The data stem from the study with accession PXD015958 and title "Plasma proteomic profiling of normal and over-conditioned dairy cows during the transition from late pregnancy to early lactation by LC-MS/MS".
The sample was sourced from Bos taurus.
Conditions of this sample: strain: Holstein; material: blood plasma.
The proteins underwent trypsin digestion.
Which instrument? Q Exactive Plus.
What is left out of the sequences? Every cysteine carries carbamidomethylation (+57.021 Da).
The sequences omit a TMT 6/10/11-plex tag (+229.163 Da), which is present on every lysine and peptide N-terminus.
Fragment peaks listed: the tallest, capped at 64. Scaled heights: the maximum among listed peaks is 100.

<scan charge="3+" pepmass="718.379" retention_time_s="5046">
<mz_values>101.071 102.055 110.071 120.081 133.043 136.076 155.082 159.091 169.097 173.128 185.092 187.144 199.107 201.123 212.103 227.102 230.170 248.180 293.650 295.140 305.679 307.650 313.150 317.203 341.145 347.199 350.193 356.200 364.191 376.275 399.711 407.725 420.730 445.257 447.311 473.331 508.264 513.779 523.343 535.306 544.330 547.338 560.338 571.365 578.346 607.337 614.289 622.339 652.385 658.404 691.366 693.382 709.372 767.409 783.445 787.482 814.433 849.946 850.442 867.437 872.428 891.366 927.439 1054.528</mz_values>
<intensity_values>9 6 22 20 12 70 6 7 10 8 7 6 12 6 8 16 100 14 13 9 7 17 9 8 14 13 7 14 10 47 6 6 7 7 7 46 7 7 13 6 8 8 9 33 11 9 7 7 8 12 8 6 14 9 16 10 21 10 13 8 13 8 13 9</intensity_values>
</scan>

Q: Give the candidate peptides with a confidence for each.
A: YAASSYLSLTSSDW(+15.99)K, high

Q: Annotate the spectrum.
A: {"imm Y": 136.076, "imm W": 159.091, "intact tag": 230.170, "y1": 376.275, "b3": 535.306, "y2-H2O": 560.338, "y2": 578.346, "b4": 622.339, "b5-H2O": 691.366, "y3": 693.382, "b5": 709.372, "y5": 867.437, "b6": 872.428, "b8-H2O": 1054.528}

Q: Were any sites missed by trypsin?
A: There are none.

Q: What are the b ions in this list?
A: b3, b4, b5 and b6.

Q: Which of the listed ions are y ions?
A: y1, y2, y3 and y5.